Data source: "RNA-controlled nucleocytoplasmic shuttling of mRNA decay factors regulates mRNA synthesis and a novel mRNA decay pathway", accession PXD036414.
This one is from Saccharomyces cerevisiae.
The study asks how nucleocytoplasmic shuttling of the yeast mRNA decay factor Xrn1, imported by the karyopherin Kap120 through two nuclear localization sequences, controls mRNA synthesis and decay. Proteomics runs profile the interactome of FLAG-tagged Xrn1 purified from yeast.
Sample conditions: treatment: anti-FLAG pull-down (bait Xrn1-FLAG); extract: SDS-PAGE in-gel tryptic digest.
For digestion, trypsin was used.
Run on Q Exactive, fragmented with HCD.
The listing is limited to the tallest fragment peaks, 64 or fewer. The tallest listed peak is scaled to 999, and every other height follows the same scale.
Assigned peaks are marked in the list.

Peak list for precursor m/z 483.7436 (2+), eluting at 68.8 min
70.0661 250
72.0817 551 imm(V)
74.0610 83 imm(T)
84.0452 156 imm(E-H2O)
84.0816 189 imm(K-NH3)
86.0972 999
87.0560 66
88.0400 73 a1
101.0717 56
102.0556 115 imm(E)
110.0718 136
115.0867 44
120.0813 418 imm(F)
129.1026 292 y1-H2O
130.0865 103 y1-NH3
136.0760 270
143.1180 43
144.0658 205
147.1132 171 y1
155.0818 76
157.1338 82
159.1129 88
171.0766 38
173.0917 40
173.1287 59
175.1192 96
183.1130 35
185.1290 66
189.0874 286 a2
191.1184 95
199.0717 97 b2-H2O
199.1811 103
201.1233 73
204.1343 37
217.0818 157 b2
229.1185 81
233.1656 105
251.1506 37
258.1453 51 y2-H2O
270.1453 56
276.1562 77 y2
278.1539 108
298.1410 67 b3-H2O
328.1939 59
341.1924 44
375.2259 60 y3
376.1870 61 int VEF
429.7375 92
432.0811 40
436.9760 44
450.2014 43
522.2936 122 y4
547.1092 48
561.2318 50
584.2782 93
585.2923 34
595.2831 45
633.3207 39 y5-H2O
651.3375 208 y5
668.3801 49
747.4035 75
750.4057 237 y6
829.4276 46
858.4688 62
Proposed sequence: DTVEFVEK
Confidence in the match: 99%
Lower-ranked matches: none
Calculated mass: 965.4706 Da
Error: +2.1 ppm
Intensity explained: 46%
Backbone bonds with an ion: 6 of 7
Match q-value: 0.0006
Protein: U1 small nuclear ribonucleoprotein component PRP42 (PRP42, Q03776)
Residues: 451-458
Measured neutral mass: 965.473 Da